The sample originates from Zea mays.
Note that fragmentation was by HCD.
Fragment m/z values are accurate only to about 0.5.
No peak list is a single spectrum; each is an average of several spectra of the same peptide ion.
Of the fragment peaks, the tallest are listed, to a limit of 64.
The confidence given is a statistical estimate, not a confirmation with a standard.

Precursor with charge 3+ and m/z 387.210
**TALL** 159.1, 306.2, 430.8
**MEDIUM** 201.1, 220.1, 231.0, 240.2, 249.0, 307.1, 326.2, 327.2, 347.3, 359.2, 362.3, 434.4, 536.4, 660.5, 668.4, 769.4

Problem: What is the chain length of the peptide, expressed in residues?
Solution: 11 residues long.

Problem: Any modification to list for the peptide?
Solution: No modifications to list.

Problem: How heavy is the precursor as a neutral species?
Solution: 1158.608 Da = 3 × (m/z − 1.00728).

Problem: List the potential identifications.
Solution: LSVHGMTSSLK
Est. probability: 0.99

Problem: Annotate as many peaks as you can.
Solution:
201.1 → b2
347.3 → y3
362.3 → y7++
430.8 → y8++
434.4 → y4

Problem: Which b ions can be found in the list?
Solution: b2.

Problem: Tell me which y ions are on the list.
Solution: y3, y4, y7 and y8.

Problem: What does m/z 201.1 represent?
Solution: m/z 201.1 is labelled b2, which refers to the first 2 residues (LS), charge 1+.